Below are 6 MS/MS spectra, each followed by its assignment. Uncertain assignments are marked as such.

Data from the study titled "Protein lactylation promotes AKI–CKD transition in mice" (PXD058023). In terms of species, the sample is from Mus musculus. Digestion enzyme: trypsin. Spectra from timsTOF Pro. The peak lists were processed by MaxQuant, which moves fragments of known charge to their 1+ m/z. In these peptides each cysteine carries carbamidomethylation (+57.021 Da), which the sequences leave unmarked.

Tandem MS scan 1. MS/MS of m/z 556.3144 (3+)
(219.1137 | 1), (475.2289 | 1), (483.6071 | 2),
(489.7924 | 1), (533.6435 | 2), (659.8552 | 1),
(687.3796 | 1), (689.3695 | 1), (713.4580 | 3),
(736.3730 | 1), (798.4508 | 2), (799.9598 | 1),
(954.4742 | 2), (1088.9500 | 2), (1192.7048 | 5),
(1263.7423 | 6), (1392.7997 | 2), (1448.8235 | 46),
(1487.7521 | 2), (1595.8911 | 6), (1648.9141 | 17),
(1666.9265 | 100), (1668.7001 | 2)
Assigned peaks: y7 (713.4580); y9++ +HQ (489.7924); y10 +K(+86.04) (1192.7048); y11 +A (1263.7423); y13 +GQ (1448.8235); y14 +F (1595.8911); y14++ (798.4508); b2 +AF (219.1137); b5 +GQA (475.2289); b6 +K(+86.04) (689.3695); b8 +HQ (954.4742); b12-H2O++ (659.8552); parent (1666.9265)
Matches:
1. AFGQAK(+86.04)HQPTAIIAK - toss-up, 40%

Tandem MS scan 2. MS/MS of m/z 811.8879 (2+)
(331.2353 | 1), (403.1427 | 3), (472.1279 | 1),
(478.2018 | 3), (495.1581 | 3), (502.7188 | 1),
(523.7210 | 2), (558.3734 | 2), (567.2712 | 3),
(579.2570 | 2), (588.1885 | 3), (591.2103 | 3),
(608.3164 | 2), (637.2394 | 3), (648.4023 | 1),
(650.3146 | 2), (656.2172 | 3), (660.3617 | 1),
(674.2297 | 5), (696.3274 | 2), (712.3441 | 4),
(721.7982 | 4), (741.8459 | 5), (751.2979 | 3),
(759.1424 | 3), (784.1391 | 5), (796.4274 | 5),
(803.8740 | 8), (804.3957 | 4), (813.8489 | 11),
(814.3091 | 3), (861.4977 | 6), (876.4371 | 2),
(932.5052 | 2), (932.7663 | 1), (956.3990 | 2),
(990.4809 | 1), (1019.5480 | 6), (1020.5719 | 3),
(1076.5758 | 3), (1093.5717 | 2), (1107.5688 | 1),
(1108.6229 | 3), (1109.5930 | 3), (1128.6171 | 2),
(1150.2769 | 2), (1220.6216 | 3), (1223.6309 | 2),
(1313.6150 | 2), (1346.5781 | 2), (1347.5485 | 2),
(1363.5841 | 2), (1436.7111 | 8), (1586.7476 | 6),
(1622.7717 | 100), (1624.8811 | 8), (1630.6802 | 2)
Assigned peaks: y6 (861.4977); y7 +A (932.5052); y8 +S (1019.5480); y10 +NS (1220.6216); y12 +ES (1436.7111); b4 (403.1427); b10++ (502.7188); b7-NH3 (674.2297)
Matches:
1. GEESNSSANKCLLK(+86.04) - long shot, 30%
2. GEESNSSANK(+86.04)CLLK - long shot, 10%
The fragments leave the site open.

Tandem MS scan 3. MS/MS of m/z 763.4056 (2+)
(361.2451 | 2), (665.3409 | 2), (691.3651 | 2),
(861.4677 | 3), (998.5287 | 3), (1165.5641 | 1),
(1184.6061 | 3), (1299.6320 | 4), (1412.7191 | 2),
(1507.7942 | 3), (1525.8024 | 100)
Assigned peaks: y2 +K(+86.04)K (361.2451); y5 +NTD (691.3651); y7 +VA (861.4677); y8 +H (998.5287); y9 +W (1184.6061); y10 +D (1299.6320); y11 +L (1412.7191); b5 (665.3409); b10 (1165.5641); parent (1525.8024)
Matches:
1. ILDWHVANTDK(+86.04)K - very likely, 90%
Formula: C69H108N18O21
Protein: Transaldolase (Taldo1, Q93092)
Protein positions: 193-204

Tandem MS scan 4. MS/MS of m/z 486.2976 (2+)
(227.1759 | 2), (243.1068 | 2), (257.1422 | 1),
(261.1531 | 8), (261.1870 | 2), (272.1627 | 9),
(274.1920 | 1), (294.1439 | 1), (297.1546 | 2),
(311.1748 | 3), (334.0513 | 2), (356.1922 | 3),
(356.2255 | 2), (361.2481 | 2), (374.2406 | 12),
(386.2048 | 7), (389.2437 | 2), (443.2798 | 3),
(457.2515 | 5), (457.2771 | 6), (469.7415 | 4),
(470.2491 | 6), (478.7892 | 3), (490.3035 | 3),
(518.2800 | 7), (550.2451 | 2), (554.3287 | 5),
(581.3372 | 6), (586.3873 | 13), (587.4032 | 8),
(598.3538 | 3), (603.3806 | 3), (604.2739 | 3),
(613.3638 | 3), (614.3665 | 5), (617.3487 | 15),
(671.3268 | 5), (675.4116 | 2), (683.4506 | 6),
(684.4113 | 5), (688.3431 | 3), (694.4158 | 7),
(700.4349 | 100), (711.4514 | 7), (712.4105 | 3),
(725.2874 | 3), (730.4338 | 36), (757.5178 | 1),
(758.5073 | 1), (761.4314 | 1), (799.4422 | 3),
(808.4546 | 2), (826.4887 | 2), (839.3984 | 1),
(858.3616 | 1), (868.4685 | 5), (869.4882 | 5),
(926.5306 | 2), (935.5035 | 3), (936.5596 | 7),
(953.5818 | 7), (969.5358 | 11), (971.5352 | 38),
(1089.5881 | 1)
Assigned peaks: y2 +NK (261.1531); y3 +I (374.2406); y5 +VL (586.3873); y6 +N (700.4349); b2 +GK(+86.04) (272.1627); b3 +N (386.2048); b5 +VL (598.3538); b6 +I (711.4514); b6++ (356.2255); b5-NH3 (581.3372); b6-NH3 (694.4158); b7-NH3 (808.4546); a6 (683.4506); int. LI (227.1759)
Matches:
1. GK(+86.04)NVLINK - likely, 75%

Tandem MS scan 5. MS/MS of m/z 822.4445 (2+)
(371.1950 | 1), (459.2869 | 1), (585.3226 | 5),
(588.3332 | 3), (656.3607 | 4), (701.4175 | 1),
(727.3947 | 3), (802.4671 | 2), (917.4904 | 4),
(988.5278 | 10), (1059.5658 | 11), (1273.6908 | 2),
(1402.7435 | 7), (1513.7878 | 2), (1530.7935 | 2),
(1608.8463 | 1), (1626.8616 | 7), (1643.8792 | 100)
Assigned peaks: y4 (459.2869); y5 +E (588.3332); y6 +I (701.4175); y7 +T (802.4671); y8 +D (917.4904); y9 +A (988.5278); y10 +A (1059.5658); y11 +K(+86.04) (1273.6908); y12 +E (1402.7435); y13 +Q (1530.7935); b3 +LQE (371.1950); b4 +K(+86.04) (585.3226); b5 +A (656.3607); b6 +A (727.3947); y13-NH3 (1513.7878); parent (1643.8792)
Matches:
1. LQEK(+86.04)AADTIEALQK - very likely, 90%
Formula: C71H122N18O26

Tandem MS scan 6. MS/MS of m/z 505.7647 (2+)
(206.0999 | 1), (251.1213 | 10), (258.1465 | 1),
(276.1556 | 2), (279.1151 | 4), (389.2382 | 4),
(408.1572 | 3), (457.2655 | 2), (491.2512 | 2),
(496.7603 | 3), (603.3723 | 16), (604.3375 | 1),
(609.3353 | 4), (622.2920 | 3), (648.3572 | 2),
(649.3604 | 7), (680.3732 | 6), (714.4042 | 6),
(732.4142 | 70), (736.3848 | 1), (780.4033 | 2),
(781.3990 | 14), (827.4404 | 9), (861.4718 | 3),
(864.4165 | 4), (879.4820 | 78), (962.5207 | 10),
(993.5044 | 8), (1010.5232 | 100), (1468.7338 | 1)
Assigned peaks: y2 +EK (276.1556); y3 +L (389.2382); y4 +K(+86.04) (603.3723); y5 +E (732.4142); y6 +F (879.4820); b2 +MF (279.1151); b3 +E (408.1572); b4 +K(+86.04) (622.2920); b6 +LE (864.4165); y2-H2O (258.1465); y5-H2O (714.4042); y6-H2O (861.4718); a2 (251.1213); parent-H2O++ (496.7603); parent (1010.5232); int. EK(+86.04)L (457.2655); int. FEK(+86.04) (491.2512); int. FEK(+86.04)L (604.3375)
Matches:
1. MFEK(+86.04)LEK - very likely, 90%
Formula: C46H75N9O14S
Protein: Trifunctional enzyme subunit alpha, mitochondrial (Hadha, Q8BMS1)
Protein positions: 126-132